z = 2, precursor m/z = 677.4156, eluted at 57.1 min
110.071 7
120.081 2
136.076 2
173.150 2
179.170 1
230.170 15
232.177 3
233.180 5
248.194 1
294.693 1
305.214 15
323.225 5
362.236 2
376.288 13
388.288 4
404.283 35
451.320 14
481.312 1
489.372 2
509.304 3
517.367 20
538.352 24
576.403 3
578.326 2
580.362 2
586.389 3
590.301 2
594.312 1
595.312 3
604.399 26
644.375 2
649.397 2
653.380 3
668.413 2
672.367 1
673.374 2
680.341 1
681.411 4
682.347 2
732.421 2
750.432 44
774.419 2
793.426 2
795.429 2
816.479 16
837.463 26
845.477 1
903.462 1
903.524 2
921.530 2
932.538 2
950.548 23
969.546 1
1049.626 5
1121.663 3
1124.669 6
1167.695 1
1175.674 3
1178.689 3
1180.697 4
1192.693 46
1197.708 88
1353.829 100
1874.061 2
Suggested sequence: [TMTpro]-VLSPDSK[TMTpro] - 0.99
PTMs: a TMTpro tag on the N-terminus and a TMTpro tag on K7 | Calculated mass: 1352.8161 Da | Bond coverage: 6 of 6 | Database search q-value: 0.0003 | Organism: Rattus norvegicus | Stretches of unproven order: none
Fragment assignments: 451.320 y1 +K[TMTpro]; 538.352 y2 +S; 653.380 y3 +D; 750.432 y4 +P; 837.463 y5 +S; 950.548 y6 +L; 404.283 b1 +[TMTpro]-V; 517.367 b2 +L; 604.399 b3 +S; 816.479 b5 +PD; 732.421 y4-H2O; 932.538 y6-H2O; 586.389 b3-H2O; 376.288 a1; 489.372 a2; 576.403 a3; 668.413 parent-H2O++; 1353.829 parent; 305.214 cleaved tag

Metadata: The sample is from Rattus norvegicus. Recorded for this sample: material: hippocampus; time: young adult (8 weeks old at start); tmt mix: ethanol gavage and water gavage rats; fraction: 8. The protease used was trypsin. Source instrument: Q Exactive HF.